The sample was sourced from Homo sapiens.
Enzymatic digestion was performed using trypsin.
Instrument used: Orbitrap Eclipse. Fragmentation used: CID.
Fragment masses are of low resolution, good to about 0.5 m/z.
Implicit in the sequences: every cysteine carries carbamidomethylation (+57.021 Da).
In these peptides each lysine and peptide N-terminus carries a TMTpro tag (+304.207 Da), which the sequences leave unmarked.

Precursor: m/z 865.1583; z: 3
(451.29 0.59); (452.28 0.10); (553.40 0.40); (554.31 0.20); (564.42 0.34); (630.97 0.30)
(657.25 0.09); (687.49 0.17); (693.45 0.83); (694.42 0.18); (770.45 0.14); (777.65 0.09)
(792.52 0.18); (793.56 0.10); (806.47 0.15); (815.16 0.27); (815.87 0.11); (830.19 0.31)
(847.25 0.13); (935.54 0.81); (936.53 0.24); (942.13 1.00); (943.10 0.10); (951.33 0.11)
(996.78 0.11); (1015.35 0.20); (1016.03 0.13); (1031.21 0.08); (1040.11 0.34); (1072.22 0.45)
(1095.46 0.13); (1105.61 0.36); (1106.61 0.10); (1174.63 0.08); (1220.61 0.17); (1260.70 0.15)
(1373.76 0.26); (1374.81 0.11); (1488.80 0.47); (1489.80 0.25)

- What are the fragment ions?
  - y1 +K, 451.29
- y2 +L, 564.42
- y4 +VE, 792.52
- y7 +PES, 1105.61
- y7^2+, 553.40
- y8 +D, 1220.61
- y12^2+, 830.19
- b4, 806.47
- b5 +E, 935.54
- b8 +PEV, 1260.70
- b8^2+, 630.97
- b9 +L, 1373.76
- b9^2+, 687.49
- b10 +D, 1488.80
- b16^2+, 1072.22
- y3 or b3, 693.45
- b14-H2O^2+ or y14-H2O^2+, 942.13
- y14^2+ or b14^2+, 951.33
- y1 isotope, 452.28
- b5 isotope, 936.53
- y7 isotope, 1106.61
- b9 isotope, 1374.81
- b10 isotope, 1489.80

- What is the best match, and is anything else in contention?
  QLFLEPEVLDPESVELK
Estimated probability: 99%

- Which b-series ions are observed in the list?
  b4, b5, b8, b9, b10 and b16.

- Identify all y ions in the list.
  y1, y2, y4, y7, y8 and y12.

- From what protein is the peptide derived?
  Flap endonuclease 1 (FEN1, P39748), residues 281 to 297.